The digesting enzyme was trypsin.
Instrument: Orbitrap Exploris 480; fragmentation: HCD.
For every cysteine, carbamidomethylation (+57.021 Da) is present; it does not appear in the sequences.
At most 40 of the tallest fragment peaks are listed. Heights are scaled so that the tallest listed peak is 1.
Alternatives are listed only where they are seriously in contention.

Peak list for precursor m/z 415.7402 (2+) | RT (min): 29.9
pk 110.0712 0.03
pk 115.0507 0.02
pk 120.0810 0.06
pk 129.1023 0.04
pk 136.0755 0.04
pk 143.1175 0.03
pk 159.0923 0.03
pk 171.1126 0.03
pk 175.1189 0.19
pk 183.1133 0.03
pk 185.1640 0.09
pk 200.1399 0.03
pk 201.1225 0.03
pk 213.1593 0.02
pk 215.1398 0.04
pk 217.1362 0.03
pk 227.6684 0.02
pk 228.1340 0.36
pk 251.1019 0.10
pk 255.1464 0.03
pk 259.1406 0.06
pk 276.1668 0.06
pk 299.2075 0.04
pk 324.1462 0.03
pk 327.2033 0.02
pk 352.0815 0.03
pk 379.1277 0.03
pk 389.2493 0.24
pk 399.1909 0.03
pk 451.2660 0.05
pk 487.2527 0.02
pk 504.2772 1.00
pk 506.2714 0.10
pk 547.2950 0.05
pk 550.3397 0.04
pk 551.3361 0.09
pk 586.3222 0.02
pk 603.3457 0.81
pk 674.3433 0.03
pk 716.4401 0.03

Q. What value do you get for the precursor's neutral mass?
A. First m/z − 1.00728, then × 2: 829.466 Da.

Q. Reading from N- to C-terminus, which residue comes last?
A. Arginine, i.e. R.

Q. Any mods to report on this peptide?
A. No modifications to list.

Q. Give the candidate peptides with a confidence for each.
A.
#1 GGLVDITR (almost certain)

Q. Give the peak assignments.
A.
| m/z | ion |
|---|---|
| 175.1189 | y1 |
| 276.1668 | y2 |
| 389.2493 | y3 |
| 504.2772 | y4 |
| 603.3457 | y5 |
| 115.0507 | b2 |
| 228.1340 | b3 |
| 327.2033 | b4 |
| 259.1406 | y2-17 |
| 487.2527 | y4-17 |
| 586.3222 | y5-17 |
| 200.1399 | a3 |
| 299.2075 | a4 |
| 143.1175 | GL-28 internal |
| 171.1126 | GL internal |
| 185.1640 | LV-28 internal |
| 213.1593 | LV internal |
| 215.1398 | IT internal |

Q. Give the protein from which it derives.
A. Cysteine-rich secretory protein LCCL domain-containing 2 (CRISPLD2, Q9H0B8), residues 345 to 352.

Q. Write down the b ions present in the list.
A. b2, b3 and b4.

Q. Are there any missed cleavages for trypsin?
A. There are none.

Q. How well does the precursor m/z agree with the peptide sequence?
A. That is an error of +0.1 ppm, since the calculated m/z is 415.7402.